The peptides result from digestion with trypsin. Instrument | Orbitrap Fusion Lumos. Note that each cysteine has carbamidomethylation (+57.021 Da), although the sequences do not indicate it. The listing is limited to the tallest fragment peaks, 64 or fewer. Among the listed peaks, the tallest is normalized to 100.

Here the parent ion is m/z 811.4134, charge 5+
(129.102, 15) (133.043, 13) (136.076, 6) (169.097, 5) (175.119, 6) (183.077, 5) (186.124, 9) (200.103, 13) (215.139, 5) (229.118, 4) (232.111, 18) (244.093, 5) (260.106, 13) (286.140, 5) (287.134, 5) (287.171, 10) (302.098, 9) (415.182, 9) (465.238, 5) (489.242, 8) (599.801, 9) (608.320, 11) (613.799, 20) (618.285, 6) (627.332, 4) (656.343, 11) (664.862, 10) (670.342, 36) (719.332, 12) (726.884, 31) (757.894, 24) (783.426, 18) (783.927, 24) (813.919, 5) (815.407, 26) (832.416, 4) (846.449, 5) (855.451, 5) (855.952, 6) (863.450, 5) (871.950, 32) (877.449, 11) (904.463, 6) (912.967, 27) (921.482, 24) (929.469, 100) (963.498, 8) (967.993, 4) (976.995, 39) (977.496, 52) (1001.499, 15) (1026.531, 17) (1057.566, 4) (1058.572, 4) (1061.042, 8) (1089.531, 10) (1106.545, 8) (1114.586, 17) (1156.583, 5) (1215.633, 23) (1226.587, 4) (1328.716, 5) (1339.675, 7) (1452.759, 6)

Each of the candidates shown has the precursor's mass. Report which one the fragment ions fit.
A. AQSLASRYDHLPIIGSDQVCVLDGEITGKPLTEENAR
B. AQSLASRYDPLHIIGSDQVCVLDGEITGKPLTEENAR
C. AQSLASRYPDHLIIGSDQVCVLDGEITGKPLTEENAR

C: AQSLASRYPDHLIIGSDQVCVLDGEITGKPLTEENAR. Tally of matched b and y ions: 31 for A, 32 for B and 34 for C.

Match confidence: 99%
Identified fragments: y8 (929.469), b18(2+) M+1 (977.496), b18(2+) (976.995), b12(2+) (670.342), y16(2+) (871.950), b13(2+) (726.884), b17(2+) (912.967), y15(2+) (815.407), y14(2+) (757.894), y17(2+) (921.482), b14(2+) M+1 (783.927), y11 (1215.633), b11(2+) (613.799), internal VC-28 (232.111), b14(2+) (783.426), y10 (1114.586), b19(2+) (1026.531), y18(2+) (1001.499), internal VC (260.106), b2 (200.103), immonium C(cam) (133.043), y6 (719.332), y12-17(2+) (656.343), b8 (877.449), y11(2+) (608.320), y12(2+) (664.862), b10 (1089.531), internal TGK (287.171), internal DGE (302.098), internal GK (186.124), internal LDGE (415.182), y11-17(2+) (599.801), b20(2+) (1106.545), y4 (489.242), b12 (1339.675), immonium Y (136.076), b16(2+) M+1 (855.952), y5 (618.285), b13 (1452.759), y1 (175.119), internal IT (215.139), b16-18(2+) (846.449), y8(2+) (465.238), b16(2+) (855.451), internal LDG (286.140), b2-17 (183.077), y12 (1328.716), b3 (287.134), internal DQ (244.093), b11 (1226.587), b18-18(2+) (967.993), y9 M+1 (1058.572), internal LD (229.118), y7 (832.416), y9 (1057.566)